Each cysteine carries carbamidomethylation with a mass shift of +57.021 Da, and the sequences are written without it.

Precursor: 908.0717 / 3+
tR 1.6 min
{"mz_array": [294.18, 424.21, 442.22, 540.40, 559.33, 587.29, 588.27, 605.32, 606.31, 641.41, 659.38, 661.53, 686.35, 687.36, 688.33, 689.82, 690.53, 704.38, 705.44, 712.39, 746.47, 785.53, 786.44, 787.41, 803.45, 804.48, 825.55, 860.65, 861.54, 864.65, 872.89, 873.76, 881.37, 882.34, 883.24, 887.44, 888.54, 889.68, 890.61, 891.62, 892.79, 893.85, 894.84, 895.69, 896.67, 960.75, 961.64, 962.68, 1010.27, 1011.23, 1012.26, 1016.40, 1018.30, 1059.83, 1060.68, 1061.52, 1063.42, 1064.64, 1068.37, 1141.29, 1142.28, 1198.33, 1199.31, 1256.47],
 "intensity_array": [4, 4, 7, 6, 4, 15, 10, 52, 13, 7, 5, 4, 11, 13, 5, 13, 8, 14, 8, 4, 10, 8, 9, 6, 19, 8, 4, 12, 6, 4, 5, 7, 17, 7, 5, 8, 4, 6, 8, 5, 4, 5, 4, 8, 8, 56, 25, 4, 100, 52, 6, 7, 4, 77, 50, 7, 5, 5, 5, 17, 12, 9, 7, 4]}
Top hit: (+26.02)-EGDNYVVLSDILGDEDHLGDMDFK (85%)
PTMs: an acetaldehyde adduct on the N-terminus | Explained intensity: 61% | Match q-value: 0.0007
Peak labels:
mz,ion
294.18,y2
424.21,b4-18
442.22,b4
540.40,y4
587.29,b5-18
605.32,b5
606.31,b5 13C
661.53,y11^2+
686.35,b6-18
687.36,b6-17
688.33,b6-17 13C
689.82,y12^2+
704.38,b6
705.44,b6 13C
712.39,y6
746.47,y13^2+
786.44,b7-17
787.41,b7-17 13C
803.45,b7
804.48,b7 13C
825.55,y7
860.65,y15^2+
881.37,b16^2+
960.75,y17^2+
1010.27,y18^2+
1059.83,y19^2+
1141.29,y20^2+
1198.33,y21^2+

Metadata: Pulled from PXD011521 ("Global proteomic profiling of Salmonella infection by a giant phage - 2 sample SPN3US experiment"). The peptides come from proteins digested with trypsin. For these measurements the instrument was LTQ Orbitrap Velos. Fragment masses are of low resolution, good to about 0.5 m/z.